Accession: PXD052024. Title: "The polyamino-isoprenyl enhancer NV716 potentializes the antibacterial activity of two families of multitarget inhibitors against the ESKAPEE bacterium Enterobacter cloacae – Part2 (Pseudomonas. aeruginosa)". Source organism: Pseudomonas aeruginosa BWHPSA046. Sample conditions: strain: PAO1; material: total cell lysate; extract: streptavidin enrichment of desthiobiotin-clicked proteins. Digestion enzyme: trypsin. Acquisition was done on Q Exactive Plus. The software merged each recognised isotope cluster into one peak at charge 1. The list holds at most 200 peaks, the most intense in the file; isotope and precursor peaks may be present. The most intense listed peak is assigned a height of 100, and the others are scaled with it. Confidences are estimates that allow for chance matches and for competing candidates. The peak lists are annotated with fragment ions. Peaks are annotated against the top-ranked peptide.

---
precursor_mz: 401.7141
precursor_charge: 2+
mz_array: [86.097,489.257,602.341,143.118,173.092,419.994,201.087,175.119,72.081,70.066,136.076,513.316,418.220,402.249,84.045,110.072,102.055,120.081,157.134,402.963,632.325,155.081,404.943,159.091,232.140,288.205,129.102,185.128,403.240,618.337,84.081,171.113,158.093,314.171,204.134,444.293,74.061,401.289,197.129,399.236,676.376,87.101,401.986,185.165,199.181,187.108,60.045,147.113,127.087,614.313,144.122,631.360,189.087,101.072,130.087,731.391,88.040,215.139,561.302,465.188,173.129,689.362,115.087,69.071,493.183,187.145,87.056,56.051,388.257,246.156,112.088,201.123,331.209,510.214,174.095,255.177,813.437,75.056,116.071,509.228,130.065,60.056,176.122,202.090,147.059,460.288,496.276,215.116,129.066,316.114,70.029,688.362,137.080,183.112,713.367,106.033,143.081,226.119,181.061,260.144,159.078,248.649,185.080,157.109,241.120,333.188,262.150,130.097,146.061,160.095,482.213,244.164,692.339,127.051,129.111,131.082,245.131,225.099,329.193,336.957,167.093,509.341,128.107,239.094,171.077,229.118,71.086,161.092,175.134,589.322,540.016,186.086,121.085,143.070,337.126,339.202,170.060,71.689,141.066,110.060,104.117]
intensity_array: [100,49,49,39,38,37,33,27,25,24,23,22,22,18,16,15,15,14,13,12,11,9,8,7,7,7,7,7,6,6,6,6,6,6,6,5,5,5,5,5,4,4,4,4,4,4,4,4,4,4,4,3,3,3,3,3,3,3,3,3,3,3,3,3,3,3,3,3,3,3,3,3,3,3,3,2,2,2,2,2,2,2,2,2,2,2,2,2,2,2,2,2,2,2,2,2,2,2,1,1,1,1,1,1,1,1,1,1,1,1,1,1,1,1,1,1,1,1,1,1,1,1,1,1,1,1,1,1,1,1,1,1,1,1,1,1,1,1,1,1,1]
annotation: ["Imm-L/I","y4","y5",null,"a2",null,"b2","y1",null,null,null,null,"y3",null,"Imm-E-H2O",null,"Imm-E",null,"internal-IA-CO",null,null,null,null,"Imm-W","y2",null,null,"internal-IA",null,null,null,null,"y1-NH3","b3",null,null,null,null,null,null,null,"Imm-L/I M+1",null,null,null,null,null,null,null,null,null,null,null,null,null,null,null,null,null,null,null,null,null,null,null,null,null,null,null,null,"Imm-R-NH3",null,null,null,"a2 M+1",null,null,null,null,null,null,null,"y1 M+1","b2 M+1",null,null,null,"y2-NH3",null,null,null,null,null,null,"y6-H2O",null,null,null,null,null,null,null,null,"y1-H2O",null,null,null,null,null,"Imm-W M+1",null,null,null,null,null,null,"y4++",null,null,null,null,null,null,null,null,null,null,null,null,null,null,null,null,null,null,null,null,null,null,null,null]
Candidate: AEIAWGR
Chance of being right: 99%
Formula: C36H55N11O10
Share of listed intensity explained: 45%
Cleavages seen: 5 of 6
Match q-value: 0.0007
Measured neutral mass: 801.414 Da